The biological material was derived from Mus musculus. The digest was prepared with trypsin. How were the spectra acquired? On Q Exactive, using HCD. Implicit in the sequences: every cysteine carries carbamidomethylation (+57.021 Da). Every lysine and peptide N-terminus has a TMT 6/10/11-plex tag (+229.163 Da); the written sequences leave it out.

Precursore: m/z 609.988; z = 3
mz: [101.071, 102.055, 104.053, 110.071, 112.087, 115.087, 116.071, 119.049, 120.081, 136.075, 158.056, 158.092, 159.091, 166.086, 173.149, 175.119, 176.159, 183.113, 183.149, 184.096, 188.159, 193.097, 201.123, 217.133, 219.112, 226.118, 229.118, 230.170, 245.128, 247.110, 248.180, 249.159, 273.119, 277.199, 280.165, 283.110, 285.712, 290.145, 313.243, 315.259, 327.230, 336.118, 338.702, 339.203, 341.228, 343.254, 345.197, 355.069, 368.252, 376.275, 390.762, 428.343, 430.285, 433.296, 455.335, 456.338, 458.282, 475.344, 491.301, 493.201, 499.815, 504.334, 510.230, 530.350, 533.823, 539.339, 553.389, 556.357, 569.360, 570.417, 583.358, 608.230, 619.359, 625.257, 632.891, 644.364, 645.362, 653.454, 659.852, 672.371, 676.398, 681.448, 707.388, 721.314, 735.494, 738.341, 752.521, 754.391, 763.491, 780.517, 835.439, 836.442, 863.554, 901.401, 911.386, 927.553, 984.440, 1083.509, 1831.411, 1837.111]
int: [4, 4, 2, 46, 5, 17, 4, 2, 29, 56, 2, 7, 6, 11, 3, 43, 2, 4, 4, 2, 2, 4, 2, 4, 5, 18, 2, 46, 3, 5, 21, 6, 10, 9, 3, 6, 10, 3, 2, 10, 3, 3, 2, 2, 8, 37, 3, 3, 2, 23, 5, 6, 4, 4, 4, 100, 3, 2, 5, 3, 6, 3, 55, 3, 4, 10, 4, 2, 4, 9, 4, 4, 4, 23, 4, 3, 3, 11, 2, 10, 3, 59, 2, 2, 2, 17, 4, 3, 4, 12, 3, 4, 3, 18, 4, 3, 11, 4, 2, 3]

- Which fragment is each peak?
  175.119 → y1+
290.145 → y2+
510.230 → y4+
625.257 → y5+
738.341 → y6+
901.401 → y7+
343.254 → b1+
456.338 → b2+
553.389 → b3+
681.448 → b4+
780.517 → b5+
927.553 → b6+
158.092 → y1-NH3+
273.119 → y2-NH3+
493.201 → y4-NH3+
608.230 → y5-NH3+
721.314 → y6-NH3+
984.440 → y8-CH4SO+
1083.509 → y9-CH4SO+
763.491 → b5-NH3+
863.554 → b6-CH4SO+
315.259 → a1+
428.343 → a2+
653.454 → a4+
752.521 → a5+
201.123 → int LD-CO
226.118 → int PQ
229.118 → int LD
247.110 → int VM(+15.99)
336.118 → int DGY
339.203 → int LPQ
101.071 → immonium Q
104.053 → immonium M
112.087 → immonium R-NH3
136.075 → immonium Y
230.170 → cleaved tag

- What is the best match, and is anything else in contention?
  #1 LLPQVM(+15.99)YLDGYDR: very strong

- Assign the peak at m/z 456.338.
  The signal at m/z 456.338 corresponds to b2+, namely the first 2 residues (LL), charge 1+.

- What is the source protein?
  Acidic leucine-rich nuclear phosphoprotein 32 family member A (Anp32a, O35381), residues 138 to 150.